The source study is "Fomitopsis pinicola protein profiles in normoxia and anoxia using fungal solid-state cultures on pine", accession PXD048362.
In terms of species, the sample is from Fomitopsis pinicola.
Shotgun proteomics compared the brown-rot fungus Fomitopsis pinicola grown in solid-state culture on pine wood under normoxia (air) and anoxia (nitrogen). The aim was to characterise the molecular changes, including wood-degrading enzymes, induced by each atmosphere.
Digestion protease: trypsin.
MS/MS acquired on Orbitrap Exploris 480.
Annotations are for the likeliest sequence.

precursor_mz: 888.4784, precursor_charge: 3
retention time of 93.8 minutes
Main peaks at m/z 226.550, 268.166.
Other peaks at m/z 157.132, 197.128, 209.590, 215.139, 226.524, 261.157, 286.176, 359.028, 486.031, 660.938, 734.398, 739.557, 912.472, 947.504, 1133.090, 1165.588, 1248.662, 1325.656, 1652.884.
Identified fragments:
197.13 b2-H2O
215.14 b2
261.16 y2
268.17 b3-H2O
286.18 b3
734.40 y7
947.50 y18++
1133.09 y21++
1325.66 y12
1652.88 y15
Proposed sequence: ITAIEELAAVTILC[Carbamidomethyl]SDKTGTLTTNK (90%)
Molecular formula: C114H199N29O41S
Error: +1.3 ppm
Backbone bonds with an ion: 8 of 24